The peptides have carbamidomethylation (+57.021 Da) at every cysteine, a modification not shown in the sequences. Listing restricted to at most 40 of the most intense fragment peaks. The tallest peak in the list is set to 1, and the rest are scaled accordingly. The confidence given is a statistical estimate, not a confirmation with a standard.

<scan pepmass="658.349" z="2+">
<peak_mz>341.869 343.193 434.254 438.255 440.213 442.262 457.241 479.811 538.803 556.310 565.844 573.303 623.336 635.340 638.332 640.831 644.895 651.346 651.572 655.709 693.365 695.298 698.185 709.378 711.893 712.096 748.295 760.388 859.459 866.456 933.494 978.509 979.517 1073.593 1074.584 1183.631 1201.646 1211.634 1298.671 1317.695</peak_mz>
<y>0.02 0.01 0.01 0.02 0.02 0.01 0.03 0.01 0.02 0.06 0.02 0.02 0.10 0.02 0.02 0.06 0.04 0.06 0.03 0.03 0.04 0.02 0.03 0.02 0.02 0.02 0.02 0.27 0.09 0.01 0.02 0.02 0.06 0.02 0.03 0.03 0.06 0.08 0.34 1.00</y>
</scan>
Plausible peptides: {"NQK(+86.04)VHWVYR": "high, 90%"}
Molecular formula: C61H90N18O15
Calculated monoisotopic mass: 1314.6833 Da
Share of listed intensity explained: 25%
Cleavages seen: 6 of 8
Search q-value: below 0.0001
Precursor neutral mass: 1314.683 Da
Order not fixed by the main ion series: W6-V7, Y8-R9
Explained peaks:
- 760.388: y5+
- 623.336: y4+
- 859.459: y6+
- 1201.646: y8+
- 556.310: b4+
- 693.365: b5+
- 457.241: b3+
- 978.509: b7+
- 440.213: b3-NH3+
- 1073.593: y7+

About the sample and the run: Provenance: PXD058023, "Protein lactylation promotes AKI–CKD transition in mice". The biological material was derived from Mus musculus. Sample conditions: material: kidney. Proteins were subjected to digestion with trypsin. The peptides were measured on timsTOF Pro. Peaks come from MaxQuant's processed lists, in which most multiply charged fragments are given as 1+.